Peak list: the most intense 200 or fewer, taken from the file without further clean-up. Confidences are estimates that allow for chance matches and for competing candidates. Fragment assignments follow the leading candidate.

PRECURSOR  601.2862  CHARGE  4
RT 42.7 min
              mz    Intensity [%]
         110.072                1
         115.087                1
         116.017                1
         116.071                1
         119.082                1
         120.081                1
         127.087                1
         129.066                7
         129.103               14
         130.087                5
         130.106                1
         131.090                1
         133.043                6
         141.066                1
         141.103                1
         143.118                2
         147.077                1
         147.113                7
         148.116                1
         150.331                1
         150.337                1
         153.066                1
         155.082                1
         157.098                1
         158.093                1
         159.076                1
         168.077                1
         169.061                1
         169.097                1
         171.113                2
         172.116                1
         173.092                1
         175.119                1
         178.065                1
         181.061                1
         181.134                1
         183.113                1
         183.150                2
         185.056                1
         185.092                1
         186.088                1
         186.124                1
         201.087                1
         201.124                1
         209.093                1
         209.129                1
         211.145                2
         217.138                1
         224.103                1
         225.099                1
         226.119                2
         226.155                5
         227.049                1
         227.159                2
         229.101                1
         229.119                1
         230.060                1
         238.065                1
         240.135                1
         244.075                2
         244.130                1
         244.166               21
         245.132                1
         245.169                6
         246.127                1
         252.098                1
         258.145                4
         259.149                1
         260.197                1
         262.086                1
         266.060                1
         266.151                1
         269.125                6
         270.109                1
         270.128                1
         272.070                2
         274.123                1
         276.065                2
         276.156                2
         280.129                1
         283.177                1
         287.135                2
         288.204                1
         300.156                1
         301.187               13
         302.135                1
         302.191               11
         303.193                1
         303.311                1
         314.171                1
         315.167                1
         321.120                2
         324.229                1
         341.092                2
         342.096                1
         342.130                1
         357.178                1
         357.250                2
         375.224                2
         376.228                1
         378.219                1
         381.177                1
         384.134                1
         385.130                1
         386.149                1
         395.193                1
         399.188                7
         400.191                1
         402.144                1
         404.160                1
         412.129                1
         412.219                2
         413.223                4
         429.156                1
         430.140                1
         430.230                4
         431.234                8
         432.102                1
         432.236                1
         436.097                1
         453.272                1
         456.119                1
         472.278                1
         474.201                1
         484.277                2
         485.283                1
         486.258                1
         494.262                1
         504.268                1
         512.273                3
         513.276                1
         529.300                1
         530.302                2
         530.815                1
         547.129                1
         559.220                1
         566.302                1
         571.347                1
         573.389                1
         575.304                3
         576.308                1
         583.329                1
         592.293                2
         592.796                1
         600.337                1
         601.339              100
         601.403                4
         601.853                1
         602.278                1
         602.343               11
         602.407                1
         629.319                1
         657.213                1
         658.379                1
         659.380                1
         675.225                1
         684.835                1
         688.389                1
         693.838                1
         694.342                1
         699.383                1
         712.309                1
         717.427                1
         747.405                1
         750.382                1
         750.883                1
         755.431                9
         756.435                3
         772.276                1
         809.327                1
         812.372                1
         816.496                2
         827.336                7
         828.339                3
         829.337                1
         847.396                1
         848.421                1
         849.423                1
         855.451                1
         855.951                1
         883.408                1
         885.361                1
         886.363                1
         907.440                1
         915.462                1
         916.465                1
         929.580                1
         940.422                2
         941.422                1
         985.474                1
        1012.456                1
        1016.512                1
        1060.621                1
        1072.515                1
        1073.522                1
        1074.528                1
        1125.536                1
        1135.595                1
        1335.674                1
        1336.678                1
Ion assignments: y1 147.11, y2 276.16, y3 375.22, y4 504.27, y5 575.30, y6 688.39, y7 848.42, y8 985.47, y9 1072.52, y10^2 629.32, y11^2 693.84, y12^2 750.38, y14^2 855.45, y1-18 129.10, y1-17 130.09, y2-18 258.15, y4-18 486.26, y11-18^2 684.84, b2-18 272.07, b3-18 432.10, b4-18 547.13, b5-18 675.23, b6-18 772.28, b7-18 885.36, a2 262.09, H immonium 110.07, C(cam) immonium 133.04, y1-18 iso1 130.11, y1-17 iso1 131.09, y1 iso1 148.12, y2-18 iso1 259.15, y3 iso1 376.23, y5 iso1 576.31, y11^2 iso1 694.34, y12^2 iso1 750.88, y7 iso1 849.42, y14^2 iso1 855.95, b7-18 iso1 886.36, y9 iso1 1073.52, y9 iso2 1074.53
Likeliest peptide: EC[+57.0215]C[+57.0215]DKPLLEK[+57.0215]SHC[+57.0215]IAEVEK
Assignment confidence: possible
Competing matches: EC[+57.0215]C[+57.0215]DKPLLE[+57.0215]KSHC[+57.0215]IAEVEK (unlikely)
The peaks do not settle the modification site.
Neutral mass: 2401.116 Da

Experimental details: The sample was obtained from Mus musculus. The sample: strain: C57BL/6J; material: isolated lung alveolar type 2 cells; genotype: Sftpc I73T knock-in (I73T/CreERT). For digestion, trypsin was used. Fragmentation by HCD; spectra measured on Q Exactive HF.